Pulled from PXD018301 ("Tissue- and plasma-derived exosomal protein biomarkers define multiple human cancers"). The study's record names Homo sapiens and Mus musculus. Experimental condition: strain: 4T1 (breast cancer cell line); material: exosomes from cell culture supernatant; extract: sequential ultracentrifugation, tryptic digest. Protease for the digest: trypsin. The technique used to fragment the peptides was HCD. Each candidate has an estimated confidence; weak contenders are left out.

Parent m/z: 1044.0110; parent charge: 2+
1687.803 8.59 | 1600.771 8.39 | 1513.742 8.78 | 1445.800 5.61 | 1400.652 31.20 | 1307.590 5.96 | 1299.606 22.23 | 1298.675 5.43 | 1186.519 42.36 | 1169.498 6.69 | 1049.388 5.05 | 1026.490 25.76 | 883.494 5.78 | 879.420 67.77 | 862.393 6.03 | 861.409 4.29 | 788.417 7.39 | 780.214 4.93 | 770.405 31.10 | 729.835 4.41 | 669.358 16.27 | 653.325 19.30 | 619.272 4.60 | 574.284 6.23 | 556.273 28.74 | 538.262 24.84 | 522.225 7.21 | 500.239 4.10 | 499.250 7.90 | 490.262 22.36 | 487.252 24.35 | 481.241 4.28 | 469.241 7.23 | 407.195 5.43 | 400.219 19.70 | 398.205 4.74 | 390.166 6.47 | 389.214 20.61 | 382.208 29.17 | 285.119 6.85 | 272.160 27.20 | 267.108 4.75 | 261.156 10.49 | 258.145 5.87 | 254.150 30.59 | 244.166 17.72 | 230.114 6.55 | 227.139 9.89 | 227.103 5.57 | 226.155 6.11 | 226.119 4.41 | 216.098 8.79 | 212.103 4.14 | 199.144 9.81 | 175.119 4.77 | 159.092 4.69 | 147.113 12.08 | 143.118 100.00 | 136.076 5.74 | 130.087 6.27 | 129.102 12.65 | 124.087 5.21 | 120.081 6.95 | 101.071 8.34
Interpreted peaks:
m/z 147.113: y1+ +K
m/z 261.156: y2+ +N
m/z 389.214: y4+ +GA
m/z 490.262: y5+ +T
m/z 653.325: y6+ +Y
m/z 879.420: y8+ +PE
m/z 1026.490: y9+ +F
m/z 1186.519: y10+ +C[Carbamidomethyl]
m/z 1299.606: y11+ +I
m/z 1400.652: y12+ +T
m/z 1513.742: y13+ +L
m/z 1600.771: y14+ +S
m/z 1687.803: y15+ +S
m/z 272.160: b2+ +[Carbamidomethyl]-IT
m/z 400.219: b3+ +Q
m/z 487.252: b4+ +S
m/z 574.284: b5+ +S
m/z 788.417: b7+ +LT
m/z 129.102: y1-H2O+
m/z 130.087: y1-NH3+
m/z 861.409: y8-H2O+
m/z 862.393: y8-NH3+
m/z 1169.498: y10-NH3+
m/z 254.150: b2-H2O+
m/z 382.208: b3-H2O+
m/z 469.241: b4-H2O+
m/z 556.273: b5-H2O+
m/z 669.358: b6-H2O+
m/z 770.405: b7-H2O+
m/z 883.494: b8-H2O+
m/z 143.118: a1+
m/z 244.166: a2+
m/z 212.103: int. TQ-H2O
m/z 216.098: int. QS
m/z 227.103: int. PE
m/z 230.114: int. TQ
m/z 390.166: int. PEY
m/z 619.272: int. PEYTGA
m/z 101.071: imm. Q
m/z 120.081: imm. F
m/z 136.076: imm. Y
Proposed peptide: [Carbamidomethyl]-ITQSSLTIC[Carbamidomethyl]FPEYTGANK (confidence 70%)
Neutral mass: 2086.007 Da